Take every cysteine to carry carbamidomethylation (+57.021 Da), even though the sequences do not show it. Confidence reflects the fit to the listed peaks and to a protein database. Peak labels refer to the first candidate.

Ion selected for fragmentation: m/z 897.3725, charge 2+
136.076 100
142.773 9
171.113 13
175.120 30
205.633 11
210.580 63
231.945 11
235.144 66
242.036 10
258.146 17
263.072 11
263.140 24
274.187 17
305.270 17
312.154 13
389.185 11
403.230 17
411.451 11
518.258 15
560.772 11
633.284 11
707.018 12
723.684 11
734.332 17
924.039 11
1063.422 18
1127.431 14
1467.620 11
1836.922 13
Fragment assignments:
175.120  y(1)
274.187  y(2)
403.230  y(3)
518.258  y(4)
633.284  y(5)
734.332  y(6)
1127.431  y(9)
263.140  b(2)
389.185  b(4)-H2O
235.144  a(2)
171.113  internal GL
258.146  internal SGL
136.076  Y immonium
Suggested sequence: VYSGLM[Oxidation]DM[Oxidation]MTDDEVR
Certainty: 0.60
Could also be: VYSGLM[Oxidation]DMM[Oxidation]TDDEVR (0.40)
The site of the modification is ambiguous.
Observed mass: 1792.730 Da

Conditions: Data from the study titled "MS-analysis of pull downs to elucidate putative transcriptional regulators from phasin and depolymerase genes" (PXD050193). The specimen is from Cupriavidus necator H16. The sample: strain: Re2058/pCB113 (derived from H16); material: promoter pull-down eluate from crude protein extract; medium: mineral salts medium with canola oil and urea; treatment: promoter DNA pull-down. The proteins were cleaved with trypsin. For these measurements the instrument was Q Exactive HF. Note that fragments of known charge are reported as if singly charged.